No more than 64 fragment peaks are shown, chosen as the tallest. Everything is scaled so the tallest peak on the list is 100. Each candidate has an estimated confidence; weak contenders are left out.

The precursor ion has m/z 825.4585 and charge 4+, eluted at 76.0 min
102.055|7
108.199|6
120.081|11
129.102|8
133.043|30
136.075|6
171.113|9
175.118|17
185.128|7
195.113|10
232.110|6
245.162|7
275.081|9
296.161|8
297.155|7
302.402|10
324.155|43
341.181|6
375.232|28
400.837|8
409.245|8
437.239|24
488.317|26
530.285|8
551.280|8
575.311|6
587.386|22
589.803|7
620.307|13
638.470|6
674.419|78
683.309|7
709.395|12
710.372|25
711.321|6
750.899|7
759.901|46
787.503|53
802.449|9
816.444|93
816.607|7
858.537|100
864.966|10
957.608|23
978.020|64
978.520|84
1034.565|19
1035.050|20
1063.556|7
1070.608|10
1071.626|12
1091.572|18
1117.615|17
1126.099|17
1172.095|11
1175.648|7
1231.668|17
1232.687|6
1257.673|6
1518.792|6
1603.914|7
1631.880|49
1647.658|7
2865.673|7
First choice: LTNLNVDRNHLEVLPPEIGGC[Carbamidomethyl]VALSVLSLR
ID confidence: probable, 90%
PTMs: carbamidomethylation on C21
Molecular formula: C144H244N42O44S
Calculated monoisotopic mass: 3297.7867 Da
Precursor mass error: +5.5 ppm
Share of listed intensity explained: 77%
Cleavages seen: 15 of 29
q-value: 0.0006
Precursor neutral mass: 3297.805 Da
Order not shown by the fragments: L1-E12, P16-E17, S28-L29
Ion assignments: 858.537 y8 | 816.444 b14++ | 978.520 b17++ 13C | 674.419 y6 | 978.020 b17++ | 787.503 y7 | 1631.880 b14 | 759.901 b13++ | 324.155 internal PPE | 133.043 imm(C(cam)) | 375.232 y3 | 488.317 y4 | 710.372 b12++ | 437.239 internal LPPE | 957.608 y9 | 587.386 y5 | 1035.050 b18++ 13C | 1034.565 b18++ | 1091.572 b20++ | 175.118 y1 | 1231.668 y12 | 195.113 internal PP | 864.966 b15++ | 275.081 internal GGC[Carbamidomethyl] | 171.113 internal IG | 551.280 internal PPEIGG | 750.899 b13-H2O++ | 185.128 internal AL | 102.055 imm(E) | 1518.792 b13 | 1232.687 y12 13C

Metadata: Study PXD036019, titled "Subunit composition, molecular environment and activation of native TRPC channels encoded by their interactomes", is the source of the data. The study covers Mus musculus and Rattus norvegicus. Sample details: material: brain plasma membrane-enriched fraction; genotype: TRPC1 knockout; treatment: affinity purification with anti-TRPC1 antibodies (1A+1B); extract: solubilised in ComplexioLyte CL-91. Proteolysis: trypsin.